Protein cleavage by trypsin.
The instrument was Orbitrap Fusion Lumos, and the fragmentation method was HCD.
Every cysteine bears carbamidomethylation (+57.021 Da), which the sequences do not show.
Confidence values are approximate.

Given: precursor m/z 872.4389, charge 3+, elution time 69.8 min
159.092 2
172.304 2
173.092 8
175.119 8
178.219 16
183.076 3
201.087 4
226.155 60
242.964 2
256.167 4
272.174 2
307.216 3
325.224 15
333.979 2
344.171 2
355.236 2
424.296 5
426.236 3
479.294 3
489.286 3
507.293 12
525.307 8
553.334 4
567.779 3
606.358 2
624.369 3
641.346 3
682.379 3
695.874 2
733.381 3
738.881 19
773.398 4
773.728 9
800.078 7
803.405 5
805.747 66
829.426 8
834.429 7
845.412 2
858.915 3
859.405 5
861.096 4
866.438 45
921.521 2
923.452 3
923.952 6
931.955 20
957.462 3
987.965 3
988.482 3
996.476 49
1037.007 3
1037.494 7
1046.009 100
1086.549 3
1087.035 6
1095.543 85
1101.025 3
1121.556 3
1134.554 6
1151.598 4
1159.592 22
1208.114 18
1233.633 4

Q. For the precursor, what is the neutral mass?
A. The m/z less the proton mass (1.00728), all multiplied by 3, is 2614.295 Da.

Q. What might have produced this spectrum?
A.
1. EAPKVVEEQESRVHYTVCIWR	very strong, 99%

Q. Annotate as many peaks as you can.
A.
mz,ion
159.092,immonium W
173.092,a2
175.119,y1
183.076,b2-H2O
201.087,b2
226.155,internal-PK
325.224,internal-PKV
344.171,y2-NH3
424.296,internal-PKVV
426.236,b4
507.293,b5-H2O
525.307,b5
553.334,internal-PKVVE
567.779,y8++
606.358,b6-H2O
624.369,b6
682.379,internal-PKVVEE
733.381,y5
738.881,y11++
773.398,y18+++
773.728,y18+++ isotope
803.405,y12++
805.747,y19+++
829.426,y20+++
834.429,y6
858.915,y13-NH3++
866.438,prec-H2O+++
931.955,y14++
987.965,y15-NH3++
996.476,y15++
1037.007,y16-H2O++
1037.494,y16-NH3++
1046.009,y16++
1087.035,y17-NH3++
1095.543,y17++
1121.556,b10-H2O
1134.554,y8
1159.592,y18++
1208.114,y19++
1233.633,y9